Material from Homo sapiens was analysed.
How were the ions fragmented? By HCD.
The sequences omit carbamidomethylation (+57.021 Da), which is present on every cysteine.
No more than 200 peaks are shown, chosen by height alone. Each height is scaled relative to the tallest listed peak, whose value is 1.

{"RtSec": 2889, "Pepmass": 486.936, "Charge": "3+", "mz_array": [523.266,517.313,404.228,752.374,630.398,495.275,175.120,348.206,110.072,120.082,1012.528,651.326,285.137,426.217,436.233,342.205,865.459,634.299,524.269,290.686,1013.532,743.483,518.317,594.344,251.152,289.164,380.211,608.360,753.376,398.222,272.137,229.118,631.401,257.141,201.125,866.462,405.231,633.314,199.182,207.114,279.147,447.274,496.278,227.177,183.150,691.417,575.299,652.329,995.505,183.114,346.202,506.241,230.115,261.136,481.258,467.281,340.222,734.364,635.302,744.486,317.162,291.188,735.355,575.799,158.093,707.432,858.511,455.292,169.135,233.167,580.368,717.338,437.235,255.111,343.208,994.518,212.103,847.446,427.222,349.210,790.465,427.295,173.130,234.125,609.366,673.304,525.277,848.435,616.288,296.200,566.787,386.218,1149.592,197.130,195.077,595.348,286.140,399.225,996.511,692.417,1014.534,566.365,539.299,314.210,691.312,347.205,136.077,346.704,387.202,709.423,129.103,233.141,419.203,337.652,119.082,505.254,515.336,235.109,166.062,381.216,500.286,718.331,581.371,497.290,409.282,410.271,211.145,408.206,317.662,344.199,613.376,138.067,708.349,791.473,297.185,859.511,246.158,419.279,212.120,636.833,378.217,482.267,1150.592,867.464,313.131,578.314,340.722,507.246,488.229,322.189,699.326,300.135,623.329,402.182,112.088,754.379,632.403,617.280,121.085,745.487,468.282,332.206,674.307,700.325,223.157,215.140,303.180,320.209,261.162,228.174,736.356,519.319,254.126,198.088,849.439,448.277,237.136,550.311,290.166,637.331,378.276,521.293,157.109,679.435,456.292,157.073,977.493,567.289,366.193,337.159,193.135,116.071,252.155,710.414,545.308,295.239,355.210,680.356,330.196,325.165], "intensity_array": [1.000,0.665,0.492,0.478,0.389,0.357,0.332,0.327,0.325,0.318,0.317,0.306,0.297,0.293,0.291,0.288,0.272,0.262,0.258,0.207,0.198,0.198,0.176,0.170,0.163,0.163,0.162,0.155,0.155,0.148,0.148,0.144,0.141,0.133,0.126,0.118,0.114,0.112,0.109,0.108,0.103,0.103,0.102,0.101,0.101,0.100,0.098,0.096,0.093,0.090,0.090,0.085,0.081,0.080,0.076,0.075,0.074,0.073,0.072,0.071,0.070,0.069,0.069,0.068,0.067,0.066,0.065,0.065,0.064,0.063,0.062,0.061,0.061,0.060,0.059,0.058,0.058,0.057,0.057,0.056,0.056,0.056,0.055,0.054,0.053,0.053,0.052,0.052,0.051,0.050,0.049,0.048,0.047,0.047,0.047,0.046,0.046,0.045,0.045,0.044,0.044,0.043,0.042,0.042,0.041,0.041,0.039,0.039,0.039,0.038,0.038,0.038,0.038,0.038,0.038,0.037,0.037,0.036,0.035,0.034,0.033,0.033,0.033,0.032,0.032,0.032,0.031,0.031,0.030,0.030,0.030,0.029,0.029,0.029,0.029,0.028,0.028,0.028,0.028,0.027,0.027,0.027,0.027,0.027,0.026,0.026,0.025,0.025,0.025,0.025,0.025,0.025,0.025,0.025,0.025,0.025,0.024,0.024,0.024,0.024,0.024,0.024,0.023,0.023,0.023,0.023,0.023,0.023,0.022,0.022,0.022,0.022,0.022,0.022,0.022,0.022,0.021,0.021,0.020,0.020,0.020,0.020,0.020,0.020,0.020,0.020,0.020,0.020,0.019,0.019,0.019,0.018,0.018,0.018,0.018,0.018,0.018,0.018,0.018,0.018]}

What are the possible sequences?
- VPIHFITQSFNR	firm

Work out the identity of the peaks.
ion	m/z
y1+ +R	175.12
y2+ +N	289.16
y3+ +F	436.23
y4+ +S	523.27
y5+ +Q	651.33
y6+ +T	752.37
y7+ +I	865.46
y8+ +F	1012.53
y9+ +H	1149.59
y9++	575.30
b2+ +VP	197.13
b4+ +IH	447.27
b5+ +F	594.34
b6+ +I	707.43
y1-H2O+	157.11
y1-NH3+	158.09
y2-NH3+	272.14
y3-NH3+	419.20
y4-H2O+	505.25
y4-NH3+	506.24
y5-H2O+	633.31
y5-NH3+	634.30
y5-H2O++	317.16
y6-H2O+	734.36
y7-H2O+	847.45
y7-NH3+	848.44
y8-H2O+	994.52
y8-NH3+	995.51
y9-NH3++	566.79
y10-NH3++	623.33
b7-H2O+	790.47
a2+	169.14
a4+	419.28
a6+	679.44
precursor-NH3+++	481.26
int PI-CO	183.15
int SF-CO	207.11
int PI	211.15
int TQ-H2O	212.10
int IT	215.14
int IH-CO	223.16
int TQ	230.12
int FI-CO	233.17
int SF	235.11
int IH	251.15
int HF-CO	257.14
int FI	261.16
int HF	285.14
int PIH	348.21
int IHF	398.22
int PIHF	495.28
int PIHFI	608.36
immonium H	110.07
immonium R-NH3	112.09
immonium F	120.08
immonium F M+1	121.09
int IH M+1	252.16
int HF M+1	286.14
y2+ M+1	290.17
y5-H2O++ M+1	317.66
int PIH M+1	349.21
int IHF M+1	399.23
y3+ M+1	437.24
b4+ M+1	448.28
int PIHF M+1	496.28
y4-NH3+ M+1	507.25
y4+ M+1	524.27
y4+ M+2	525.28
y9-NH3++ M+1	567.29
y9++ M+1	575.80
b5+ M+1	595.35
int PIHFI M+1	609.37
y5-NH3+ M+1	635.30
y5+ M+1	652.33
y6+ M+1	753.38
y6+ M+2	754.38
b7-H2O+ M+1	791.47
y7-NH3+ M+1	849.44
y7+ M+1	866.46
y7+ M+2	867.46
y8-NH3+ M+1	996.51
y8+ M+1	1013.53
y8+ M+2	1014.53
y9+ M+1	1150.59
Likely also present: LDILLGTAR, 2+, precursor 486.30. Ions: b2+ 229.12, y2+ 246.16, b3+ 342.21, y3+ 347.21, y4+ 404.23, b4+ 455.29, y5+ 517.31, y6+ 630.40, y7+ 743.48, y8+ 858.51